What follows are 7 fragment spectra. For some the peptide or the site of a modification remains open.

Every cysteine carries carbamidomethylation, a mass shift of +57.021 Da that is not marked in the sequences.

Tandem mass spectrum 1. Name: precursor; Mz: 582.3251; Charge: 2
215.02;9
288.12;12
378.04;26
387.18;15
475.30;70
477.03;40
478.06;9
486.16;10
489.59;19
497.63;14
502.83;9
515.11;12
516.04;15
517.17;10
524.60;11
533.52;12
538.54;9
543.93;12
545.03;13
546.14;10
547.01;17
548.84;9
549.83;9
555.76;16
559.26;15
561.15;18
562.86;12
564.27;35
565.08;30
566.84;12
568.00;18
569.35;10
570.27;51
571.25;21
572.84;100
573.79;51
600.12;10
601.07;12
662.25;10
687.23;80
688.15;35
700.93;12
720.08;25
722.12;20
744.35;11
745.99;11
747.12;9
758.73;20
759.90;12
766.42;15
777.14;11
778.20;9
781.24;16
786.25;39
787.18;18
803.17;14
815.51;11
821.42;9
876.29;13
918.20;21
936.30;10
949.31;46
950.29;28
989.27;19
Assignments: [(288.12, "y2 +LR"), (387.18, "y3 +V"), (486.16, "y4 +V"), (600.12, "y5 +N"), (687.23, "y6 +S"), (786.25, "y7 +V"), (949.31, "y8 +Y"), (475.30, "y8 2+"), (215.02, "b2 +DV"), (378.04, "b3 +Y"), (477.03, "b4 +V"), (564.27, "b5 +S"), (777.14, "b7 +NV"), (876.29, "b8 +V"), (989.27, "b9 +L"), (572.84, "prec-H2O 2+"), (478.06, "b4 M+1"), (688.15, "y6 M+1"), (787.18, "y7 M+1"), (950.29, "y8 M+1")]
Interpretation: DVYVSNVVLR
Confidence in the match: 0.99
PTMs: none; Elemental formula: C52H86N14O16; Neutral mass: 1162.636 Da; Residues whose order the peaks leave open: D1-V2

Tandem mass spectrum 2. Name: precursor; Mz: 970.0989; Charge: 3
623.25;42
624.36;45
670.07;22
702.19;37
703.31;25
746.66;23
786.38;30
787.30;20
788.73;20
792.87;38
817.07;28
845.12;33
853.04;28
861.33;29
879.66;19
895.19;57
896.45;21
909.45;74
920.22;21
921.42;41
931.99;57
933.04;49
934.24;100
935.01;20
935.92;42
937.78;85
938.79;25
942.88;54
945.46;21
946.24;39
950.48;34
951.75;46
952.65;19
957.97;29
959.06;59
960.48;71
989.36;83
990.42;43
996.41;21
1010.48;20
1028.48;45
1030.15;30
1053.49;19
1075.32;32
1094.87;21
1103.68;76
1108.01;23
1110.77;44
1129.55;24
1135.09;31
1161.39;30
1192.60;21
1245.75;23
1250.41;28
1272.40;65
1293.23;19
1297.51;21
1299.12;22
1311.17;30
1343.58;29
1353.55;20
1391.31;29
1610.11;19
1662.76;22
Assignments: [(623.25, "y5"), (786.38, "y6 +Y"), (1028.48, "y8 +EL"), (960.48, "y16 2+"), (1075.32, "y18 2+ +TQ"), (1103.68, "y19 2+ +G"), (1161.39, "y20 2+ +D"), (861.33, "b9"), (989.36, "b10 +Q"), (1272.40, "b13 +PGE"), (1299.12, "b24 2+"), (1010.48, "y8-H2O"), (996.41, "b19-H2O 2+"), (990.42, "b10 M+1")]
Interpretation: KDGTSVDGTQPGECGNNYELYPVDHR
Confidence in the match: 0.90
PTMs: only the fixed ones; Elemental formula: C121H182N36O46S; Neutral mass: 2907.275 Da; Residues whose order the peaks leave open: K1-V6, P11-E13, C14-Y18, E19-L20, P22-D24, H25-R26

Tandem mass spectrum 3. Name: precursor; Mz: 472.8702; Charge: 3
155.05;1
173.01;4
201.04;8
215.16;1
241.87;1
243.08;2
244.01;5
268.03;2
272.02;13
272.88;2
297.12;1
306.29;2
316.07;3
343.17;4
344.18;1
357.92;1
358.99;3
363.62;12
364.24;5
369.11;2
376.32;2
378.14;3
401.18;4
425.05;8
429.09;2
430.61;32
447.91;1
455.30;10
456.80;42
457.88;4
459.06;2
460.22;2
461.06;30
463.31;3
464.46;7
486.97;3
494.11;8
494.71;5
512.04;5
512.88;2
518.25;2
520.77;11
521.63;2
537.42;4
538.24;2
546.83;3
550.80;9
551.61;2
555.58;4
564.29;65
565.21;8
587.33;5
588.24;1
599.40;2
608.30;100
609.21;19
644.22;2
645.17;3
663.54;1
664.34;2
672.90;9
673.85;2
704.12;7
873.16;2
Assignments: [(369.11, "y3 +GHR"), (363.62, "y6 2+ +DEL"), (456.80, "y7 2+ +W"), (520.77, "y8 2+ +Q"), (564.29, "y9 2+ +S"), (272.02, "b2-H2O")]
Interpretation: ECSQWDELGHR
Confidence in the match: 0.99
PTMs: only the fixed ones; Elemental formula: C58H85N19O21S; Neutral mass: 1415.589 Da; Residues whose order the peaks leave open: E1-C2, D6-L8, G9-R11

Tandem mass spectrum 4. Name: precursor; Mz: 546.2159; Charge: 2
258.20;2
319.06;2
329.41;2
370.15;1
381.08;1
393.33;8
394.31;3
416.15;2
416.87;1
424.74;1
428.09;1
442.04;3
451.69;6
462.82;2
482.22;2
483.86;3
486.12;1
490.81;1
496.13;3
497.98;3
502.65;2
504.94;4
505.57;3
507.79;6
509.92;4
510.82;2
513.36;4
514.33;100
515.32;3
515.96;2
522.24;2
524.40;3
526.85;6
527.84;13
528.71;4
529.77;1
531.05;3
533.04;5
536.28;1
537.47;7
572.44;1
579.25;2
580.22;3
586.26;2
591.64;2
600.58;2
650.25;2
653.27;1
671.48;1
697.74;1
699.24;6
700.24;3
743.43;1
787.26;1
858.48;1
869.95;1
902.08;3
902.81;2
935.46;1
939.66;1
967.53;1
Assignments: [(393.33, "y3 +AM[Oxidation]R"), (579.25, "y5 +AD"), (650.25, "y6 +A"), (451.69, "y8 2+ +DH"), (442.04, "b3 +[Acetyl]-M[Oxidation]DH"), (699.24, "b6 +AAD"), (700.24, "b6 M+1")]
Interpretation: [Acetyl]-M[Oxidation]DHAADAM[Oxidation]R
Confidence in the match: 0.90
PTMs: acetylation on the N-terminus, oxidation on M1 and oxidation on M8; Elemental formula: C41H66N14O17S2; Neutral mass: 1090.417 Da; Residues whose order the peaks leave open: D2-H3, A5-D6, A7-R9

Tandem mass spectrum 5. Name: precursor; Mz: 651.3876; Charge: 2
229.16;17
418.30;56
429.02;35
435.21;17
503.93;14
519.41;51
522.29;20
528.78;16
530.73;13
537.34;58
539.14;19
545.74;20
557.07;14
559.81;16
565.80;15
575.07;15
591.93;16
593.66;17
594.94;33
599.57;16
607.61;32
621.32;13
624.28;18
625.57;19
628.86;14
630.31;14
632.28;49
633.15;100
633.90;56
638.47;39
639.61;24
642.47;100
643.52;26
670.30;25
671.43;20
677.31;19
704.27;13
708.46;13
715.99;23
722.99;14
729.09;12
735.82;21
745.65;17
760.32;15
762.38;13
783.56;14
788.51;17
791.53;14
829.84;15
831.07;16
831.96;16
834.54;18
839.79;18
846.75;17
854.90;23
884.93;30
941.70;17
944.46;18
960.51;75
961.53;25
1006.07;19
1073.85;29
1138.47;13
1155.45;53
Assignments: [(418.30, "y4"), (519.41, "y5 +T"), (632.28, "y6 +I"), (960.51, "y9 +SQL"), (537.34, "y10 2+ +L"), (429.02, "b4"), (557.07, "b5 +Q"), (670.30, "b6 +L"), (783.56, "b7 +I"), (1155.45, "b11"), (539.14, "b5-H2O"), (229.16, "b2 or y2-NH3"), (642.47, "prec-H2O 2+"), (961.53, "y9 M+1")]
Interpretation: DLLSQLITTAVK
Confidence in the match: 0.99
PTMs: none; Elemental formula: C58H104N14O19; Neutral mass: 1300.761 Da; Residues whose order the peaks leave open: D1-L2, T9-V11

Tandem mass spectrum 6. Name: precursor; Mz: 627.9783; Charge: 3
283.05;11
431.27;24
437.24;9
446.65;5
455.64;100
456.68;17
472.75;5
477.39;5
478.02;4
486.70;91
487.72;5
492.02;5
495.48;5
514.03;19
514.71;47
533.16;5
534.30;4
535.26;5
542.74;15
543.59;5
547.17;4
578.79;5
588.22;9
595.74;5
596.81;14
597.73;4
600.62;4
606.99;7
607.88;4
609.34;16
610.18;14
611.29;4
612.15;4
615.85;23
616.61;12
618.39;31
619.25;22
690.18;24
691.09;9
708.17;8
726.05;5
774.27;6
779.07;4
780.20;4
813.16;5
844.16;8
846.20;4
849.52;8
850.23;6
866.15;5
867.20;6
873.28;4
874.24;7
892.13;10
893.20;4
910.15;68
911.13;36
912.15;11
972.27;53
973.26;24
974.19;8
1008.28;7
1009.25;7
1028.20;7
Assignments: [(478.02, "y4"), (726.05, "y6 +TM[Oxidation]"), (813.16, "y7 +S"), (910.15, "y8 +P"), (455.64, "y8 2+"), (596.81, "y11 2+ +PGQ"), (690.18, "b7"), (844.16, "b9 +PG"), (972.27, "b10 +Q"), (486.70, "b10 2+"), (535.26, "b11 2+ +P"), (578.79, "b12 2+ +S"), (708.17, "y6-H2O"), (514.03, "b5-H2O"), (892.13, "y17 2+ or y8-H2O"), (691.09, "b7 M+1"), (911.13, "y8 M+1"), (973.26, "b10 M+1")]
Interpretation: VVVHPSAPGQPSTM[Oxidation]AMEK
Confidence in the match: 0.70
Not ruled out: VVVHPSAPGQPSTMAM[Oxidation]EK 0.20
Neutral mass: 1880.913 Da

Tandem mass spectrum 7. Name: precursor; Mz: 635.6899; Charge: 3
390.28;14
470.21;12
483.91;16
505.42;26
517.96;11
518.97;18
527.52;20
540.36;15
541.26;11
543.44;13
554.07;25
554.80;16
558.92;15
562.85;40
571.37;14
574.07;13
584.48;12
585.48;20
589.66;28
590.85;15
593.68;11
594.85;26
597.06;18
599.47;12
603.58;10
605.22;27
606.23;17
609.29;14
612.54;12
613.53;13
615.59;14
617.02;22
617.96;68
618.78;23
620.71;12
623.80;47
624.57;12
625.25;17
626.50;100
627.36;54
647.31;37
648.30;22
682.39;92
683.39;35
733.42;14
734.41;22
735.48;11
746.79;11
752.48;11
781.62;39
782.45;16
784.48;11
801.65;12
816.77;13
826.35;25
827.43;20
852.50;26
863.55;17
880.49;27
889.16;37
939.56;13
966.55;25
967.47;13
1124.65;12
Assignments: [(625.25, "y5"), (682.39, "y6 +G"), (781.62, "y7 +V"), (852.50, "y8 +A"), (966.55, "y9 +N"), (483.91, "y9 2+"), (540.36, "y10 2+ +L"), (889.16, "y17 2+"), (826.35, "b8"), (939.56, "b9 +L"), (470.21, "b9 2+"), (527.52, "b10 2+ +N"), (1124.65, "b11 +A"), (562.85, "b11 2+"), (612.54, "b12 2+ +V"), (571.37, "a6"), (683.39, "y6 M+1"), (782.45, "y7 M+1"), (967.47, "y9 M+1")]
Interpretation: KPNTTGLNLNAVGVELHK
Confidence in the match: 0.99
PTMs: none; Elemental formula: C83H141N25O26; Neutral mass: 1904.048 Da; Residues whose order the peaks leave open: P2-N8, V14-K18

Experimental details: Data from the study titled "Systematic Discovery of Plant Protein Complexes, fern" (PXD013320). Taxonomy: Ceratopteris richardii. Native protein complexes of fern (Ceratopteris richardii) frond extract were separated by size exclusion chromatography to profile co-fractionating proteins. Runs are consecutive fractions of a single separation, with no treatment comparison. Protease for the digest: trypsin. Measurements were performed with Orbitrap Fusion as the instrument. The fragment scans are low resolution (about ±0.5 m/z).